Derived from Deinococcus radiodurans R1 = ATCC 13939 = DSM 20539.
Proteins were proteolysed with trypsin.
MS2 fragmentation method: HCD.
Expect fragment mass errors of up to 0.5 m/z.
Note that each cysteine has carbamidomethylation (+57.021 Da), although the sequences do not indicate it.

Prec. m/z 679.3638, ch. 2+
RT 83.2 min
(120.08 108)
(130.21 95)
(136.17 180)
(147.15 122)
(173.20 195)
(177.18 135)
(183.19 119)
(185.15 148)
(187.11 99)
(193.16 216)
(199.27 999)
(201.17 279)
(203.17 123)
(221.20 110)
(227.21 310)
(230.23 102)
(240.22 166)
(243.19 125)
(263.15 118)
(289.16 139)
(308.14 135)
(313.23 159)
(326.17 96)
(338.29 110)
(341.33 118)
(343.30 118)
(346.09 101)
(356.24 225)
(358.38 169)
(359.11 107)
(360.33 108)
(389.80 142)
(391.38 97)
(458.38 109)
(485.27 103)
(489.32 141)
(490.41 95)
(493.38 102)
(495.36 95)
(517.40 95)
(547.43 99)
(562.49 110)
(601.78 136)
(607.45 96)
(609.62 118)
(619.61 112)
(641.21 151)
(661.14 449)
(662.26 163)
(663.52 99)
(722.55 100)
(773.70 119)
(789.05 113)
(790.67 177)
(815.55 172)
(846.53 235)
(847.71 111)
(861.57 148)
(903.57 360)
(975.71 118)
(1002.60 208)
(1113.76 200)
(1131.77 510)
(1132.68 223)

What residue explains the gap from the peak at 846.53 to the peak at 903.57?
Observed 57.04, residue mass 57.02, matched to glycine (G).

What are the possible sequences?
LIEVGNLEDDLK 99%

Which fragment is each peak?
ion	m/z
y1-17	130.21
y1	147.15
a2	199.27
b2	227.21
b3-18	338.29
b3	356.24
b7-17	722.55
y7	846.53
y7 13C	847.71
y8	903.57
y9	1002.60
y10	1131.77
y10 13C	1132.68